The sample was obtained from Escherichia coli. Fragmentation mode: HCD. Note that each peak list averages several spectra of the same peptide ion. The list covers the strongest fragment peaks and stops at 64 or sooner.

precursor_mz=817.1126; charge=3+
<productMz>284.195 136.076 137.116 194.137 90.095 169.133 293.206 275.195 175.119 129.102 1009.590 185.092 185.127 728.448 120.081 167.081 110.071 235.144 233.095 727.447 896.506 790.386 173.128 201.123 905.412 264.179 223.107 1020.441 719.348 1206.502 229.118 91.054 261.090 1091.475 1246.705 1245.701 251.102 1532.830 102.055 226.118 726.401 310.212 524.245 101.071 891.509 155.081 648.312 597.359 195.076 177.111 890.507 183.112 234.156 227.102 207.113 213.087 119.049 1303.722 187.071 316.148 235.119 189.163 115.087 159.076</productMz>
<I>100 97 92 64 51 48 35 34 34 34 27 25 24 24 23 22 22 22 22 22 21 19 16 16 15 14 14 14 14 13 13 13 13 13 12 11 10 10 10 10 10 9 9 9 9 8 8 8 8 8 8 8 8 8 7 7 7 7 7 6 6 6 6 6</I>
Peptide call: GK[Carbamidomethyl]VPVINPNSM[Carbamidomethyl]AALGIEVVDVR[Carbamidomethyl], toss-up, 40%; something else, toss-up, 60%
Explained peaks:
102.06	Imm-E
226.12	b2-NH3+